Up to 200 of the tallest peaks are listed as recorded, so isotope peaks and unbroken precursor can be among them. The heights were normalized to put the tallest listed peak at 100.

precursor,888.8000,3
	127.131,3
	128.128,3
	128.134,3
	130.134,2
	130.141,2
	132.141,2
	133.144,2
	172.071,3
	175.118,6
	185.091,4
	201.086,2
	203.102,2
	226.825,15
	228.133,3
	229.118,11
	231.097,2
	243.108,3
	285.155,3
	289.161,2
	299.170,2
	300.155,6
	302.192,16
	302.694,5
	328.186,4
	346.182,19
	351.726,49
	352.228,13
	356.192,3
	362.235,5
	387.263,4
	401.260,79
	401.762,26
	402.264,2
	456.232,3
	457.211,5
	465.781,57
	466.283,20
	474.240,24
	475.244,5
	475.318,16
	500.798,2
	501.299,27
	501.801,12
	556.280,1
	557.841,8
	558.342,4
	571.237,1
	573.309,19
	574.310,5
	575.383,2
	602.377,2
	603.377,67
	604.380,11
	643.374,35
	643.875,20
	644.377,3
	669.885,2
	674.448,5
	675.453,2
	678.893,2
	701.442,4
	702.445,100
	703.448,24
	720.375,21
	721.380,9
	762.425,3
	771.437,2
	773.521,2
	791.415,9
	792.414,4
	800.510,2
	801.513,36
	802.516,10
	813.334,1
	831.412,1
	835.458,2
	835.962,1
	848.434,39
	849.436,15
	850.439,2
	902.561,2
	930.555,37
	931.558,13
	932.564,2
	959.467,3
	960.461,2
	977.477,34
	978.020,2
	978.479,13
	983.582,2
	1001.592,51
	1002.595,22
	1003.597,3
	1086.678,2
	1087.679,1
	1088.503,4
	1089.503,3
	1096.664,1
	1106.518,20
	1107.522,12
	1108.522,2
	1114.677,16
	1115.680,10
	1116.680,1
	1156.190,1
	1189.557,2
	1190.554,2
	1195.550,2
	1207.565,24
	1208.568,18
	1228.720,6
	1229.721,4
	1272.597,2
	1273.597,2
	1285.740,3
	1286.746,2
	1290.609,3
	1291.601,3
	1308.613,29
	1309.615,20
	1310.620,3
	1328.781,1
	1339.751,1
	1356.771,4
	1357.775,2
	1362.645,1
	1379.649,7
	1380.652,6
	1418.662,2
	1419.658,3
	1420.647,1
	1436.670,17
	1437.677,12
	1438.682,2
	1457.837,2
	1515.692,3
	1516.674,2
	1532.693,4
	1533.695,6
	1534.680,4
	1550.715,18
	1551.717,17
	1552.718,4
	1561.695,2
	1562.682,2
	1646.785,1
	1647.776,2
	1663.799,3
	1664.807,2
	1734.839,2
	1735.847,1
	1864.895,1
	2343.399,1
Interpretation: [TMTpro]-GIQVVEAINGATTEEGAFVQGNR
Confidence: 0.99
Competing matches: -
PTMs: a TMTpro tag on the N-terminus; Formula: C108[13C]7H187N31[15N]2O39; Calculated mass: 2663.3839 Da; Precursor error: -2.2 ppm; Bonds covered: 22 of 22; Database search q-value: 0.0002; Neutral mass: 2663.378 Da
Assignments: reporter ion at 127.131; reporter ion at 128.128; reporter ion at 128.134; reporter ion at 130.134; reporter ion at 130.141; reporter ion at 132.141; reporter ion at 133.144; int(NG) at 172.071; y1 at 175.118; int(TT-H2O) at 185.091; int(EA) at 201.086; int(TT) at 203.102; int(QV) at 228.133; int(VE) at 229.118; int(TE) at 231.097; int(NGA) at 243.108; int(ING) at 285.155; y2 at 289.161; int(AIN) at 299.170; int(VEA) at 300.155; int(VVE) at 328.186; y3 at 346.182; int(AING) at 356.192; b1 at 362.235; y4-H2O at 456.232; y4-NH3 at 457.211; y4 at 474.240; y4 iso1 at 475.244; b2 at 475.318; y5-NH3 at 556.280; y5 at 573.309; y5 iso1 at 574.310; a3 at 575.383; b3 at 603.377; b3 iso1 at 604.380; a4 at 674.448; a4 iso1 at 675.453; b4 at 702.445; b4 iso1 at 703.448; y6 at 720.375; y6 iso1 at 721.380; a5 at 773.521; y7 at 791.415; y7 iso1 at 792.414; b5 at 801.513; b5 iso1 at 802.516; y8-NH3 at 831.412; y8 at 848.434; y8 iso1 at 849.436; y8 iso2 at 850.439; a6 at 902.561; b6 at 930.555; b6 iso1 at 931.558; b6 iso2 at 932.564; y9-H2O at 959.467; y9 at 977.477; y9 iso1 at 978.479; b7-H2O at 983.582; b7 at 1001.592; b7 iso1 at 1002.595; b7 iso2 at 1003.597; a8 at 1086.678; a8 iso1 at 1087.679; y10-H2O at 1088.503; y10-H2O iso1 at 1089.503; b8-H2O at 1096.664; y10 at 1106.518; y10 iso1 at 1107.522; y10 iso2 at 1108.522; b8 at 1114.677; b8 iso1 at 1115.680; b8 iso2 at 1116.680; y11-H2O at 1189.557; y11-H2O iso1 at 1190.554; y11 at 1207.565; y11 iso1 at 1208.568; b9 at 1228.720; b9 iso1 at 1229.721; b10 at 1285.740; b10 iso1 at 1286.746; y12-H2O at 1290.609; y12 at 1308.613; y12 iso1 at 1309.615; y12 iso2 at 1310.620; a11 at 1328.781; b11-NH3 at 1339.751; b11 at 1356.771; b11 iso1 at 1357.775; y13 at 1379.649; y13 iso1 at 1380.652; y14-H2O at 1418.662; y14-H2O iso1 at 1419.658; y14 at 1436.670; y14 iso1 at 1437.677; y14 iso2 at 1438.682; y15-H2O at 1532.693; y15-NH3 at 1533.695; y15 at 1550.715; y15 iso1 at 1551.717; y15 iso2 at 1552.718; y16-NH3 at 1646.785; y16-NH3 iso1 at 1647.776; y16 at 1663.799; y16 iso1 at 1664.807; y17 at 1734.839; y17 iso1 at 1735.847

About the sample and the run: Protein cleavage by trypsin. Run on Orbitrap Fusion Lumos.